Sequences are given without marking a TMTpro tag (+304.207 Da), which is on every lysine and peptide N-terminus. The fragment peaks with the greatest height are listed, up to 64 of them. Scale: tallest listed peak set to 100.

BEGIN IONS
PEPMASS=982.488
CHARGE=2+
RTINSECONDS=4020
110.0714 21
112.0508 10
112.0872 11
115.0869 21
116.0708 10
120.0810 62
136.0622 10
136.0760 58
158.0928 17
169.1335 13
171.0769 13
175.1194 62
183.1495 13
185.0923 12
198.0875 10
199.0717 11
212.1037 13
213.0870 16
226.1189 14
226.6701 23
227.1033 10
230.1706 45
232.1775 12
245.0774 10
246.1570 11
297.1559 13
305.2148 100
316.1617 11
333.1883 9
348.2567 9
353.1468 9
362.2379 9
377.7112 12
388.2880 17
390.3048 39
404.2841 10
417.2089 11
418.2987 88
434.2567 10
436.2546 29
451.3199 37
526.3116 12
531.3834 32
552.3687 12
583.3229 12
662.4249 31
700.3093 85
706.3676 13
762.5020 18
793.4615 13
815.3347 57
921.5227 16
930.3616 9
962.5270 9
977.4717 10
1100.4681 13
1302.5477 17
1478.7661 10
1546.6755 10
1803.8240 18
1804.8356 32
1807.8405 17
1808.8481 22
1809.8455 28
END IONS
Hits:
1) LLMMAGIDDCYTSAR [high]
Mods: only the fixed ones | Theoretical neutral mass: 1962.9538 Da | Explained intensity: 49% | Protein match: Small ribosomal subunit protein uS5 (RPS2, P15880) | Position in protein: 213-227 | Taxon: Homo sapiens | Order taken from the database: C10-T12
Marked peaks: 175.1194 [y1], 246.1570 [y2], 333.1883 [y3], 700.3093 [y6], 815.3347 [y7], 930.3616 [y8], 1100.4681 [y10], 1302.5477 [y12], 1546.6755 [y14], 418.2987 [b1], 531.3834 [b2], 662.4249 [b3], 793.4615 [b4], 921.5227 [b6], 158.0928 [y1-NH3], 316.1617 [y3-NH3], 417.2089 [y4-NH3], 390.3048 [a1], 112.0872 [immonium R-NH3], 136.0760 [immonium Y], 305.2148 [whole tag]

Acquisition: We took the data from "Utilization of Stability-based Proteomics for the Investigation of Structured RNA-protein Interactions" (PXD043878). The sample was taken from Homo sapiens. Sample conditions: strain: LNCaP; material: nuclear lysate. Enzyme: trypsin. Data were collected with HCD fragmentation on Orbitrap Exploris 480.